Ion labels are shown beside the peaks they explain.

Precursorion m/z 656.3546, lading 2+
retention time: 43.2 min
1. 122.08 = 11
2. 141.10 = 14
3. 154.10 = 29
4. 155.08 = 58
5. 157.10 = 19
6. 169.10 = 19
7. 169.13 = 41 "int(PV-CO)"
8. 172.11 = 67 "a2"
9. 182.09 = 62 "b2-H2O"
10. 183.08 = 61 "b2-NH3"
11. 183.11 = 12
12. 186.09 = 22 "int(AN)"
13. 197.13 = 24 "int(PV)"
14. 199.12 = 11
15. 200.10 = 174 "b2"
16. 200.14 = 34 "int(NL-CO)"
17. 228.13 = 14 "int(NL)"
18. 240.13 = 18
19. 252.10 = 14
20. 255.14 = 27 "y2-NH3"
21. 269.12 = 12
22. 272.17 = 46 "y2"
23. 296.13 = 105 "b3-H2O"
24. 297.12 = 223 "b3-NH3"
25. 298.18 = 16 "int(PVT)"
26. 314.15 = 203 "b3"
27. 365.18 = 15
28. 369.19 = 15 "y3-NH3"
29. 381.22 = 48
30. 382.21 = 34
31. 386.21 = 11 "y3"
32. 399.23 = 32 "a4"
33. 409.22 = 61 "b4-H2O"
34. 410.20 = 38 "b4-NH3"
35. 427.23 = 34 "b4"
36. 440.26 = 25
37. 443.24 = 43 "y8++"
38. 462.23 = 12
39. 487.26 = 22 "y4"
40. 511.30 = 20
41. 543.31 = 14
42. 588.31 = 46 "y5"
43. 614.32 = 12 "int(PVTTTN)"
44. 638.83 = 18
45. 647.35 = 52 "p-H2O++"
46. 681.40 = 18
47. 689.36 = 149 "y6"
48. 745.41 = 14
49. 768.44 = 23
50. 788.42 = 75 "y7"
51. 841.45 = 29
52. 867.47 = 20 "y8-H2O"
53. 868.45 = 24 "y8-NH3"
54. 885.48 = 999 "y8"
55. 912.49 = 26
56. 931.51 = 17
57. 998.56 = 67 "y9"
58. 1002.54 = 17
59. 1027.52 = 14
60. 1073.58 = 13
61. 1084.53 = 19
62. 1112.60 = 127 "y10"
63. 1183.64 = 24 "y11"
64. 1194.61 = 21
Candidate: QANLPVTTTNPR
Confidence in the match: 99%
PTMs: none
Elemental formula: C55H94N18O19
Monoisotopic mass: 1310.6943 Da
Mass error: +0.3 ppm
Intensity explained: 83%
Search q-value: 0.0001

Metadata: The sample material stems from Marchantia polymorpha. Digested with trypsin. Run on Orbitrap Exploris 480, fragmented with HCD.